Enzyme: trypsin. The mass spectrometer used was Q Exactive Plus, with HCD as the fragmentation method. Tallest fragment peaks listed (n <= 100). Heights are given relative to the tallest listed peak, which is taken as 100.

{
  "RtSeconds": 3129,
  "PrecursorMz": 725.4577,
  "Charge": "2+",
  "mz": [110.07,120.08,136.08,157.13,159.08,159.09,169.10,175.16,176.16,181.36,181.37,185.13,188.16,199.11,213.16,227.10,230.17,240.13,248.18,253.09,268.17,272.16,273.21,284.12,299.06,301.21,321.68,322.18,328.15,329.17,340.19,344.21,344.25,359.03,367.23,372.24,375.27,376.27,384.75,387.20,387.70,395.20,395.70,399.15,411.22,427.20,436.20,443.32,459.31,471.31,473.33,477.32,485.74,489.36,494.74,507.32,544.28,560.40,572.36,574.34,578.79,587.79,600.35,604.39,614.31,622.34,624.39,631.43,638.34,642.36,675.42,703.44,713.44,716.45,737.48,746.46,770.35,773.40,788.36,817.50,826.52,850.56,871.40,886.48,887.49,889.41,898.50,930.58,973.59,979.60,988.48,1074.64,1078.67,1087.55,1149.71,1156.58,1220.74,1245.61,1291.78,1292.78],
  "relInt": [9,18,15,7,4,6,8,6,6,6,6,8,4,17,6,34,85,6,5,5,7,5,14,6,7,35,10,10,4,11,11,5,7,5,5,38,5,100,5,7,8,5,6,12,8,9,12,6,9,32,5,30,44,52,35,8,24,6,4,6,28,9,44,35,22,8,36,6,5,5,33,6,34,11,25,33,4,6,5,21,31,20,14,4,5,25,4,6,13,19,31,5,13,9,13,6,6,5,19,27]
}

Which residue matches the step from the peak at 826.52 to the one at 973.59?
A residue mass of 147.07, that of phenylalanine (F), matches the observed gap of 147.07.

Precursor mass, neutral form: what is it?
It is 1448.901 Da, since (m/z − 1.00728) × 2 gives that value.

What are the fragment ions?
376.27 -> y_1 +K[+229.1629], 477.32 -> y_2 +T, 624.39 -> y_3 +F, 737.48 -> y_4 +L, 850.56 -> y_5 +L, 979.60 -> y_6 +E, 1078.67 -> y_7 +V, 1149.71 -> y_8 +A, 301.21 -> b_1 +[+229.1629]-A, 372.24 -> b_2 +A, 471.31 -> b_3 +V, 600.35 -> b_4 +E, 713.44 -> b_5 +L, 826.52 -> b_6 +L, 973.59 -> b_7 +F, 1074.64 -> b_8 +T, 459.31 -> y_2-H2O, 273.21 -> a_1, 344.25 -> a_2, 443.32 -> a_3, 572.36 -> a_4, 716.45 -> precursor-H2O++, 120.08 -> imm F, 230.17 -> whole tag

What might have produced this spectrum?
[+229.1629]-AAVELLFTK[+229.1629]
How sure: 99%
Also possible: n/a

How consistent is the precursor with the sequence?
We calculate m/z 725.4577, so the error is 0.0 ppm.